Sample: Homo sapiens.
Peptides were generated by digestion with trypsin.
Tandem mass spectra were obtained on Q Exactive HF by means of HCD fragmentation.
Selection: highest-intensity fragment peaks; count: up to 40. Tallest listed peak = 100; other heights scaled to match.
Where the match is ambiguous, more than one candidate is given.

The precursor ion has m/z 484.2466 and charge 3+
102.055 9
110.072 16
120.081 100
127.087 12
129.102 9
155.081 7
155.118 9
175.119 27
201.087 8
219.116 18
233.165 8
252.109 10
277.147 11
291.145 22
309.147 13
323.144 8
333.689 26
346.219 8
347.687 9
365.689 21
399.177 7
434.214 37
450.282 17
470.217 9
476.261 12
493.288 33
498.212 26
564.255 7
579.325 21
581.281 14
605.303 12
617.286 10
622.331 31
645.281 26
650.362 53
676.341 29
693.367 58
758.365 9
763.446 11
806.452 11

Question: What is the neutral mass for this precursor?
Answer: Subtract 1.00728 from the m/z and multiply the result by 3: 1449.718 Da.

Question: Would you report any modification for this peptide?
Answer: Yes, as follows: oxidation on M1 and carbamylation on K10.

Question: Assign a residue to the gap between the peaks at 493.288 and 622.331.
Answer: It works out to 129.043, which fits glutamate (E) (residue mass 129.043).

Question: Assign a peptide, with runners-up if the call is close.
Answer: M(+15.99)VNHFIAEFK(+43.01)R
How sure: probable

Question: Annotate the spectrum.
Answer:
175.12	y1
346.22	y2
493.29	y3
622.33	y4
693.37	y5
806.45	y6
498.21	b4
645.28	b5
323.14	b5++
758.37	b6
476.26	y3-NH3
605.30	y4-NH3
676.34	y5-NH3
434.21	b4-CH4SO
581.28	b5-CH4SO
219.12	a2
470.22	a4
617.29	a5
201.09	AE internal
252.11	NH internal
399.18	NHF internal
102.06	immonium E
110.07	immonium H
120.08	immonium F

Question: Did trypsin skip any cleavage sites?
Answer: The peptide contains none.

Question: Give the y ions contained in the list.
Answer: y1, y2, y3, y4, y5 and y6.